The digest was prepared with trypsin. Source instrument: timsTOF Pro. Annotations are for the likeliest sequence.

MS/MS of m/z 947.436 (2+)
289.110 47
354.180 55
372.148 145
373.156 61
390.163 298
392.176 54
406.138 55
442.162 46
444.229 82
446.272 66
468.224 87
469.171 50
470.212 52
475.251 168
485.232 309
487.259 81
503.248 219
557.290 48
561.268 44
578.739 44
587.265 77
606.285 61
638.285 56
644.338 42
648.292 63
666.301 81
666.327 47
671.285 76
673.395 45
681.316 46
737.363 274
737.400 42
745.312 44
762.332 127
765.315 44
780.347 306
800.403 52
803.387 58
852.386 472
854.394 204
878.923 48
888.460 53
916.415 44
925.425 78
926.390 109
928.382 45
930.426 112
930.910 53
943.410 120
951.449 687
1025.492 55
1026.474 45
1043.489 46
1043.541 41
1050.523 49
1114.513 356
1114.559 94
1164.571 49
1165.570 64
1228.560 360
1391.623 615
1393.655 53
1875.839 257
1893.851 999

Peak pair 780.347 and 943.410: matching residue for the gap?
Delta = 163.063; match: tyrosine (Y) (residue mass 163.063).

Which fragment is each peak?
y4 446.27 | y7 737.36 | y8 852.39 | y9 951.45 | y10 1114.51 | y11 1228.56 | y12 1391.62 | y14^2 803.39 | b3 289.11 | b4 390.16 | b5 503.25 | b6 666.30 | b7 780.35 | b8 943.41 | y10-CH4SO 1050.52 | b4-H2O 372.15 | b5-H2O 485.23 | b6-H2O 648.29 | b7-H2O 762.33 | b8-NH3 926.39 | a5 475.25 | prec 1893.85

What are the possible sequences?
SSNTIYNYVDGM[Oxidation]SSALR
Confidence: 99%

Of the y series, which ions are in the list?
y4, y7, y8, y9, y10, y11, y12 and y14.

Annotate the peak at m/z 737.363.
m/z 737.363 is assigned as y7, that is, the last 7 residues (GMSSALR), charge 1+.

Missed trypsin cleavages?
No.